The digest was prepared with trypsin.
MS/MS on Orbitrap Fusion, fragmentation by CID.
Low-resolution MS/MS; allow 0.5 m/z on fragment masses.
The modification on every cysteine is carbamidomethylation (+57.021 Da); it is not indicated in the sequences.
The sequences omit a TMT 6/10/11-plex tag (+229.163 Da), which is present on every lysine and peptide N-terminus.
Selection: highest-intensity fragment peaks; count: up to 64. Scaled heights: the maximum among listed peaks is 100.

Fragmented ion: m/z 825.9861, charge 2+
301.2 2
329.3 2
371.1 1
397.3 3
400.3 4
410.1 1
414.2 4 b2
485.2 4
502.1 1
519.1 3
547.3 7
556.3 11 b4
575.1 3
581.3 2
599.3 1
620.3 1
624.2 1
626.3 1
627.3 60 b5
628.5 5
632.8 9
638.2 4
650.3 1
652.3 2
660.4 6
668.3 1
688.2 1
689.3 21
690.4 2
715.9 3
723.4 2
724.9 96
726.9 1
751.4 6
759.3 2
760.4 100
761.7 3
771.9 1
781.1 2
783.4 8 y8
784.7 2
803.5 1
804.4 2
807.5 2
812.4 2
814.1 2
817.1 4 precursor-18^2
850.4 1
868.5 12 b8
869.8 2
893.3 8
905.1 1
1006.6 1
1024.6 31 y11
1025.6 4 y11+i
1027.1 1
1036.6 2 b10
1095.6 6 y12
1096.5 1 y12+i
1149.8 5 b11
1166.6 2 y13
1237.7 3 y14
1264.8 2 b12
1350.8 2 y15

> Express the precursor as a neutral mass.
1649.958 Da, i.e. (m/z − 1.00728) × 2.

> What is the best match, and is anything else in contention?
ALAAAPGSPALDLAAL
Assignment confidence: 99%

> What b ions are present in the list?
b2, b4, b5, b8, b10, b11 and b12.

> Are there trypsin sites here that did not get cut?
No missed sites.

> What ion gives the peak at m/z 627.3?
mz=627.3; ion=b5; description=the first 5 residues (ALAAA), charge 1+

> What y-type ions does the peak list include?
y8, y11, y12, y13, y14 and y15.